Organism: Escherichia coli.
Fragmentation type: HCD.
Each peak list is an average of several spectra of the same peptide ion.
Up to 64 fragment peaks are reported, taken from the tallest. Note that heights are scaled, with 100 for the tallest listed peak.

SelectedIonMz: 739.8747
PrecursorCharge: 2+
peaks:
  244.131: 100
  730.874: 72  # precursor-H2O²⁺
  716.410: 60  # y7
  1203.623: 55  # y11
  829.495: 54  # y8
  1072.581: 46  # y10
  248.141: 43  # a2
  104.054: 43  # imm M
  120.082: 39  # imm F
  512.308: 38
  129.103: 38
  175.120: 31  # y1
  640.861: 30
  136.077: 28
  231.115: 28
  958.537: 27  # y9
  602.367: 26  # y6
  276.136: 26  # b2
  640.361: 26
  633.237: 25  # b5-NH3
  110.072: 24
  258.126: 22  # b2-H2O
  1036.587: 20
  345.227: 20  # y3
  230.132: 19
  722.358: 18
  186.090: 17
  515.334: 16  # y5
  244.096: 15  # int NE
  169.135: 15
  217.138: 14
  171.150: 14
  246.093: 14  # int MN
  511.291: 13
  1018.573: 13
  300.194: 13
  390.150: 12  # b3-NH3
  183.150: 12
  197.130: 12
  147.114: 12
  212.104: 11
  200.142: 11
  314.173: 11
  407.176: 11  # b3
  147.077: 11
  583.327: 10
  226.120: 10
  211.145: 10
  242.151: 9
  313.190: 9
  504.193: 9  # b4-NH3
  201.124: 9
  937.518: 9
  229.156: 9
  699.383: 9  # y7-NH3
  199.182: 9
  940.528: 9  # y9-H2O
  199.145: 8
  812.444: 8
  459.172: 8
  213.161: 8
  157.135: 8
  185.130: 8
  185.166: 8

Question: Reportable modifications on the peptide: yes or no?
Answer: None to report.

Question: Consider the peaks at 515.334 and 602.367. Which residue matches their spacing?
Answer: Observed 87.033, residue mass 87.032, matched to serine (S).

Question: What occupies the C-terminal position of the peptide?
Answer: That is arginine (R).

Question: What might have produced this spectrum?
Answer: QFMNELNSGLGLR
Reliability: 0.99

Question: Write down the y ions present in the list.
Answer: y1, y3, y5, y6, y7, y8, y9, y10 and y11.

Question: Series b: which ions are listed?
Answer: b2 and b3.

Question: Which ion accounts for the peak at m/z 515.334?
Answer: m/z 515.334, ion y5, the last 5 residues (GLGLR), charge 1+.